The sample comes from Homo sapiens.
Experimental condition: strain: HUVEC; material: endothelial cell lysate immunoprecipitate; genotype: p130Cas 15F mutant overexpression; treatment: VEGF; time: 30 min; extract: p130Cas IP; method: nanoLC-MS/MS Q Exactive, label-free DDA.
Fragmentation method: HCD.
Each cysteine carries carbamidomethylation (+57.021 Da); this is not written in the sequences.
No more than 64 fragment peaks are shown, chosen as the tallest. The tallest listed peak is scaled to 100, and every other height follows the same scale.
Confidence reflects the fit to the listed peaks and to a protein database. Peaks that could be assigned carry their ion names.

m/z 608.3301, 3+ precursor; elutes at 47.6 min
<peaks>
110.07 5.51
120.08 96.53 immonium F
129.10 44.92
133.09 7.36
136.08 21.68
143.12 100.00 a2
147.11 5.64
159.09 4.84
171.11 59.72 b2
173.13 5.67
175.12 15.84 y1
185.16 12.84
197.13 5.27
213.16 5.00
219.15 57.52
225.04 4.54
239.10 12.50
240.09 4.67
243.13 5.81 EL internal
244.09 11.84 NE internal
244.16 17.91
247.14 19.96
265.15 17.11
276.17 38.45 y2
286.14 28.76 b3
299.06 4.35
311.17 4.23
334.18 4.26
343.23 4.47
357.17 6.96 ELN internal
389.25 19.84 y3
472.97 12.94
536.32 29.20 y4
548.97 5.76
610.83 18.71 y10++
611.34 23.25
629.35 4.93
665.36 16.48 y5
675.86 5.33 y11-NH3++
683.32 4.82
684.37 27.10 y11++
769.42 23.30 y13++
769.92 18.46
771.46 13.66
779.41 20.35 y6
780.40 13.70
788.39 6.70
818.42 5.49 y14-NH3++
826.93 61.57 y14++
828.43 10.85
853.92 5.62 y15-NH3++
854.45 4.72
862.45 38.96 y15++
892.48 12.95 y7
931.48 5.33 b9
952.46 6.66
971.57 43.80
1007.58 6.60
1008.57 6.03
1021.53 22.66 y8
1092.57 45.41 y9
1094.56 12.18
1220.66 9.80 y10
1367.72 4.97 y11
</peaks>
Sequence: VADGIFKAELNEFLTR
Estimated confidence: almost certain
PTMs: none
Elemental formula: C83H131N21O25
Calculated mass: 1821.9625 Da
Taxon: Homo sapiens
Order not shown by the fragments: G4-I5